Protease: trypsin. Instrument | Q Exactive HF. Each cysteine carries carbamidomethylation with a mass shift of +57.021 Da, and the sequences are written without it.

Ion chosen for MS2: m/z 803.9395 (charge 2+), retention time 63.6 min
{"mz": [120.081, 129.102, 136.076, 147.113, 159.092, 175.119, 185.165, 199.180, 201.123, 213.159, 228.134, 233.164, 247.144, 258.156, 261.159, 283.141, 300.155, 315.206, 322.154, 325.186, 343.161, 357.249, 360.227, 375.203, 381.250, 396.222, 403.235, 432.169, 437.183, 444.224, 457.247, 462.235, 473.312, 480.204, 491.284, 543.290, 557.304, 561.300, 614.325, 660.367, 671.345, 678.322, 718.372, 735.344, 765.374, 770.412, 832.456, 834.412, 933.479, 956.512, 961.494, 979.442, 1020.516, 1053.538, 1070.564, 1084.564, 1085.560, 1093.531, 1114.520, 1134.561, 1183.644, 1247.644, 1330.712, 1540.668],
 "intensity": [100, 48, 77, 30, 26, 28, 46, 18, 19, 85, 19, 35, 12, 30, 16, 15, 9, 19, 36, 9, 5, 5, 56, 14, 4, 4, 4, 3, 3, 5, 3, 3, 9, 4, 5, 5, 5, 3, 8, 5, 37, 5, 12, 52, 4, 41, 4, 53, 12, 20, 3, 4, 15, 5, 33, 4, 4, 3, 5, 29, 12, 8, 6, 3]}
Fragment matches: 120.081 is immonium F, 175.119 is y1, 185.165 is a2, 213.159 is b2, 228.134 is internal-IN, 233.164 is internal-FI-CO, 247.144 is internal-VF, 258.156 is y2-CH4SO, 261.159 is internal-FI, 300.155 is internal-AID, 322.154 is y2, 360.227 is b3, 375.203 is internal-FIN, 437.183 is y3, 462.235 is internal-FINS, 473.312 is b4, 557.304 is y5-CH4SO, 614.325 is y6-CH4SO, 671.345 is y7-CH4SO, 678.322 is y6, 735.344 is y7, 770.412 is y8-CH4SO, 834.412 is y8, 933.479 is y9, 956.512 is y10-CH4SO, 1020.516 is y10, 1070.564 is y11-CH4SO, 1134.561 is y11, 1183.644 is y12-CH4SO, 1247.644 is y12, 1330.712 is y13-CH4SO
Peptide call: LVFINSVVGGAIDM(+15.99)R
Estimated probability: 0.90
Modifications: oxidation on M14; Formula: C71H119N19O21S; Precursor error: +6.0 ppm